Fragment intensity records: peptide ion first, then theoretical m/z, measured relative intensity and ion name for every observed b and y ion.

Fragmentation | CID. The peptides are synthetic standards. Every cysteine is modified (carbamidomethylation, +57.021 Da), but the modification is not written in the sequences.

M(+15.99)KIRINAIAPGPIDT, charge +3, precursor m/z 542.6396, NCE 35
235.092	60	y2
422.247	10	b7++
445.229	10	y4
478.789	120	b8++
514.308	430	b9++
562.834	10	b10++
591.345	100	b11++
599.304	80	y6
639.871	30	b12++
670.341	20	y7
696.413	999	b13++
753.927	270	b14++
1027.608	20	b9

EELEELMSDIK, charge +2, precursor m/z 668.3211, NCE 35
259.092	140	b2
260.197	230	y2
353.694	280	y6++
372.177	220	b3
375.224	270	y3
462.256	749	y4
482.736	270	y8++
501.219	60	b4
539.278	250	y9++
593.296	999	y5
603.800	20	y10++
630.262	80	b5
706.380	729	y6
743.346	170	b6
835.423	849	y7
874.386	120	b7
961.418	120	b8
964.466	490	y8
1076.445	140	b9
1077.550	360	y9
1189.529	100	b10

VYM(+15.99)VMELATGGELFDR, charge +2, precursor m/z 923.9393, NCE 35
290.146	70	y2
410.174	50	b3
437.214	240	y3
509.243	60	b4
539.780	30	y10++
550.298	300	y4
604.301	30	y11++
640.283	90	b5
669.822	10	y12++
679.341	100	y5
719.356	20	y13++
736.362	400	y6
769.326	190	b6
792.873	70	y14++
793.384	999	y7
874.405	100	y15++
882.410	380	b7
894.432	759	y8
953.447	380	b8
965.469	529	y9
1054.495	380	b9
1078.553	230	y10
1111.516	80	b10
1168.538	90	b11
1207.595	230	y11
1297.580	190	b12
1338.636	120	y12
1410.664	180	b13
1437.704	90	y13
1557.733	150	b14
1672.760	60	b15

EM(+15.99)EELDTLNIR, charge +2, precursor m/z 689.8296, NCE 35
277.085	40	b2
288.203	140	y2
402.246	549	y3
406.128	20	b3
487.269	40	y8++
515.330	290	y4
535.170	50	b4
551.791	40	y9++
616.378	470	y5
625.308	60	y10++
648.255	100	b5
731.405	999	y6
763.281	60	b6
844.489	490	y7
864.329	30	b7
973.531	150	y8
977.413	80	b8
1091.456	20	b9
1102.574	190	y9
1204.540	50	b10

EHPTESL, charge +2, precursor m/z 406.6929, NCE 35
132.102	530	y1
219.134	696	y2
267.109	197	b2
297.630	15	b5++
341.146	227	b6++
342.172	802	y6++
348.177	61	y3
364.162	61	b3
465.209	61	b4
546.277	288	y5
594.252	666	b5
681.284	999	b6
683.336	272	y6

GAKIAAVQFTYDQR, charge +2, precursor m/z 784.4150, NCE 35
257.161	40	b3
303.178	529	y2
370.245	280	b4
418.204	100	y3
441.282	210	b5
494.285	50	b10++
512.319	230	b6
528.759	40	y8++
564.278	30	y9++
575.816	20	b11++
581.268	240	y4
599.796	10	y10++
611.388	559	b7
633.330	10	b12++
656.338	20	y11++
682.315	390	y5
697.359	50	b13++
720.386	300	y12++
739.446	270	b8
755.904	190	y13++
829.384	609	y6
886.515	220	b9
957.442	999	y7
987.562	170	b10
1056.511	739	y8
1127.548	639	y9
1150.625	140	b11
1198.585	989	y10
1265.652	739	b12
1311.669	300	y11
1393.711	110	b13